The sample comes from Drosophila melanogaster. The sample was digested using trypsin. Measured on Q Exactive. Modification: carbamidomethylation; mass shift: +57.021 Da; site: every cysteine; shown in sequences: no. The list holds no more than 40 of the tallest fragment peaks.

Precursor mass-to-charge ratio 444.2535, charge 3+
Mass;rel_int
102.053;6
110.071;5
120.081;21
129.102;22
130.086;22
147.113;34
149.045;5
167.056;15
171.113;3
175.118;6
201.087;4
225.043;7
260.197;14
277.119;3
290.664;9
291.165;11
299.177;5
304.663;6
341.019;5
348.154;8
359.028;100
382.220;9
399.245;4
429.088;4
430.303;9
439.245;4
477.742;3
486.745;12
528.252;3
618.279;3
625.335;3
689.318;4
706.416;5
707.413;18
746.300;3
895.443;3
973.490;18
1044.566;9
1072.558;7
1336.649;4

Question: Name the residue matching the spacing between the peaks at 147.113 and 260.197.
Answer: The gap amounts to 113.084; the matching residue is leucine or isoleucine (L/I) at residue mass 113.084.

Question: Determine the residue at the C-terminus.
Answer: K, lysine.

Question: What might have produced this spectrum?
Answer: KRNPEFEAVIK
Estimated confidence: 99%

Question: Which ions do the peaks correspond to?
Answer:
- 120.081: immonium F
- 129.102: y1-H2O
- 130.086: y1-NH3
- 147.113: y1
- 260.197: y2
- 304.663: b5-NH3²⁺
- 348.154: int(FEA)
- 382.220: b3-NH3
- 399.245: b3
- 430.303: y4
- 477.742: b8-H2O²⁺
- 486.745: b8²⁺
- 625.335: b5
- 706.416: y6

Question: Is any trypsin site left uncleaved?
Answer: The number of missed sites is 2: after K1 and R2.

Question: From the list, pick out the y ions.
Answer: y1, y2, y4 and y6.